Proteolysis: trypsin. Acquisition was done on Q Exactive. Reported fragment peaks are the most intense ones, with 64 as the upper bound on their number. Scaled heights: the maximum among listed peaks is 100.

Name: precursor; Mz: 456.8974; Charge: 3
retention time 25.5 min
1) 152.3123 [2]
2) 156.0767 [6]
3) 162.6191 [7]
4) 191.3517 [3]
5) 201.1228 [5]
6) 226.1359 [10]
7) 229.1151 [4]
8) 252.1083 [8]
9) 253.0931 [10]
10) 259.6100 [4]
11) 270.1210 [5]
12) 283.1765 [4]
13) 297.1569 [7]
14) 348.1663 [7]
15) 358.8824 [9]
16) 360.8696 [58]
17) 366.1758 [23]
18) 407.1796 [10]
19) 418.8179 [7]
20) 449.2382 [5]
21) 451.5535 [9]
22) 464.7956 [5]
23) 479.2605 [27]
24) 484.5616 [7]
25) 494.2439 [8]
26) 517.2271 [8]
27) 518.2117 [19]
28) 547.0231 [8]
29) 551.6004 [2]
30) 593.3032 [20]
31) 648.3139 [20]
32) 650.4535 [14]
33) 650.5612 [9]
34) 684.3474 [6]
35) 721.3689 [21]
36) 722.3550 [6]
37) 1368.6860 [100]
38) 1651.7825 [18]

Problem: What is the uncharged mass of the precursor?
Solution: The value is 1367.670 Da, the product of (m/z − 1.00728) and 3.

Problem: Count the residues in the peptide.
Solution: The peptide has 11 residues.

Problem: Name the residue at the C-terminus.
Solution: H (histidine).

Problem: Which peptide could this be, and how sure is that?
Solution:
1. HDLINQLQHNH - very strong

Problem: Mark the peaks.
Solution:
- y1, 156.0767
- y2-H2O, 252.1083
- b2, 253.0931
- y4-NH3++, 259.6100
- y2, 270.1210
- b5++, 297.1569
- b3-H2O, 348.1663
- b3, 366.1758
- y3, 407.1796
- b4, 479.2605
- y4-H2O, 517.2271
- y4-NH3, 518.2117
- b5, 593.3032
- y5, 648.3139
- b6, 721.3689

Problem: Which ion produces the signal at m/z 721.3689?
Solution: The signal at m/z 721.3689 is annotated b6: the first 6 residues (HDLINQ), charge 1+.

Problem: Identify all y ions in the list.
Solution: y1, y2, y3 and y5.